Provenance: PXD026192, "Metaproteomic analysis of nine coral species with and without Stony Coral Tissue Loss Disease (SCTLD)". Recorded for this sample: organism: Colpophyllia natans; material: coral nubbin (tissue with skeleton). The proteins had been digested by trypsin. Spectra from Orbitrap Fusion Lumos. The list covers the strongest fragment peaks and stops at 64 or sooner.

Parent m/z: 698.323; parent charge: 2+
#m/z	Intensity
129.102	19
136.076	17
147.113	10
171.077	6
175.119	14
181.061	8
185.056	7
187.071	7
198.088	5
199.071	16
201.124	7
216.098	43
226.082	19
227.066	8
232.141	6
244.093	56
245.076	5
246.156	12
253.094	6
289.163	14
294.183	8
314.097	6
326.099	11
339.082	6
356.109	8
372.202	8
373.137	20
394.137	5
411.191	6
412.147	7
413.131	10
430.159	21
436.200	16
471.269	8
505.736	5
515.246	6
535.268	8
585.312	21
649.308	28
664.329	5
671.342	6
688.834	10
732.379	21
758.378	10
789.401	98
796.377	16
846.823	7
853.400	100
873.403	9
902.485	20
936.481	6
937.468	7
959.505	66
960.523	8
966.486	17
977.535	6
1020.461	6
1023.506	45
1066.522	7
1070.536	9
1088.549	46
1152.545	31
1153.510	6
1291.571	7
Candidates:
1) NEEGLGFNVM(ox)GGR (99%)
Modified residues: oxidation on M10
Molecular formula: C57H90N18O21S
Cleavages seen: 11 of 12
Peaks accounted for:
  175.119 y1
  232.141 y2
  289.163 y3
  436.200 y4
  535.268 y5
  649.308 y6
  796.377 y7
  853.400 y8
  966.486 y9
  1023.506 y10
  1152.545 y11
  244.093 b2
  373.137 b3
  430.159 b4
  372.202 y4-CH4SO
  471.269 y5-CH4SO
  585.312 y6-CH4SO
  732.379 y7-CH4SO
  789.401 y8-CH4SO
  902.485 y9-CH4SO
  959.505 y10-CH4SO
  1088.549 y11-CH4SO
  226.082 b2-H2O
  227.066 b2-NH3
  356.109 b3-NH3
  412.147 b4-H2O
  413.131 b4-NH3
  216.098 a2
  187.071 int. EG